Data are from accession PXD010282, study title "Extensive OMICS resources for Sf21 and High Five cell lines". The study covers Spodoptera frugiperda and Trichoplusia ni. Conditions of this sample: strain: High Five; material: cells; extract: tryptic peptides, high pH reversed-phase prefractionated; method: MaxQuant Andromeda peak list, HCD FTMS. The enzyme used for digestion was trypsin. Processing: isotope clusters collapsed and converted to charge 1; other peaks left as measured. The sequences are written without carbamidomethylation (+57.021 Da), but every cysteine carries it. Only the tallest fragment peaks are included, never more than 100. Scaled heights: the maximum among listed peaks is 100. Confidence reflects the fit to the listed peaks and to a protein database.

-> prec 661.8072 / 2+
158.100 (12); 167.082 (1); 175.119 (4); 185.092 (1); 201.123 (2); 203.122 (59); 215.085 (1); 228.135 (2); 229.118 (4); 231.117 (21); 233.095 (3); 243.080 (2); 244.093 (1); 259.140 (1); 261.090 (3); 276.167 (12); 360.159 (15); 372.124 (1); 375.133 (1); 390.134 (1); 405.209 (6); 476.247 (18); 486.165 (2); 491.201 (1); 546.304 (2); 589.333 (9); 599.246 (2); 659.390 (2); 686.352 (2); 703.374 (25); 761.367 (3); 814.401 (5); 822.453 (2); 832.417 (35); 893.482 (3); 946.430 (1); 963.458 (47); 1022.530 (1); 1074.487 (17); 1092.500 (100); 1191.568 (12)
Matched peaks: y1 +R at 175.119 | y2 +T at 276.167 | y3 +E at 405.209 | y4 +A at 476.247 | y5 +L at 589.333 | y6 +N at 703.374 | y7 +E at 832.417 | y8 +M at 963.458 | y9 +E at 1092.500 | y10 +V at 1191.568 | b2 +MV at 231.117 | b3 +E at 360.159 | b4 +M at 491.201 | y2-NH3 at 259.140 | y6-NH3 at 686.352 | y7-H2O at 814.401 | y8-NH3 at 946.430 | y9-H2O at 1074.487 | a2 at 203.122 | internal-VE-CO at 201.123 | internal-NL at 228.135 | internal-VE at 229.118 | internal-EM-CO at 233.095 | internal-EM-H2O at 243.080 | internal-EN at 244.093 | internal-EM at 261.090 | internal-EME-H2O at 372.124 | internal-MEN at 375.133 | internal-EME at 390.134
Match: MVEMENLAETR
Probability: 99%
Theoretical neutral mass: 1321.6006 Da
Precursor error: -0.6 ppm
Bonds covered: 10 of 10
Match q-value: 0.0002
Residues whose order the peaks leave open: none